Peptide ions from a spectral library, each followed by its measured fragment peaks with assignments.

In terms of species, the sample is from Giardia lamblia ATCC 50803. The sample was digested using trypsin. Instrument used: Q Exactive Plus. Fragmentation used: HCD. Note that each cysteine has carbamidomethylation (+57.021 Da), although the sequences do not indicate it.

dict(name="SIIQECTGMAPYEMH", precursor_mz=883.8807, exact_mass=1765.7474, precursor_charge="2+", m_z=[129.102, 131.118, 133.043, 136.075, 147.112, 156.077, 159.091, 173.128, 175.119, 199.180, 201.123, 216.098, 225.123, 228.135, 230.113, 233.128, 240.098, 241.081, 242.150, 258.108, 261.124, 269.186, 287.117, 290.080, 314.207, 331.234, 371.192, 390.166, 398.147, 401.112, 416.160, 418.140, 442.266, 461.202, 493.211, 521.205, 541.167, 553.291, 559.178, 571.309, 579.223, 592.240, 630.268, 658.269, 676.276, 678.271, 690.226, 718.266, 729.308, 747.311, 878.358, 935.372, 1036.424, 1125.467, 1179.440, 1196.454, 1295.648, 1307.483, 1325.495, 1436.532, 1453.582, 1454.563, 1566.638, 1567.660], i=[106, 94, 92, 125, 51, 368, 92, 550, 65, 42, 714, 38, 50, 36, 48, 47, 39, 53, 410, 182, 73, 37, 251, 35, 180, 57, 147, 208, 61, 51, 125, 55, 52, 45, 44, 163, 65, 57, 80, 72, 54, 75, 39, 73, 999, 87, 40, 99, 49, 360, 62, 287, 223, 39, 45, 211, 44, 86, 199, 138, 44, 44, 38, 44], annotation=["", "", "Imm-C(cam)", "Imm-Y", "", "y1", "", "a2", "", "", "b2", "", "", "", "int QE-CO", "int PY-CO", "int QE-H2O", "", "int IQ", "int QE", "int PY", "", "y2", "int EC", "b3", "", "int IQE", "int PYE", "y3-H2O", "", "y3", "int QEC", "b4", "int APYE", "", "int PYEM", "", "", "", "b5", "y4", "", "", "y5-H2O", "y5", "", "", "", "y6-H2O", "y6", "y7", "y8", "y9", "", "", "y10", "", "y11-H2O", "y11", "y12-NH3", "", "", "y13", ""])
Estimated confidence: 0.99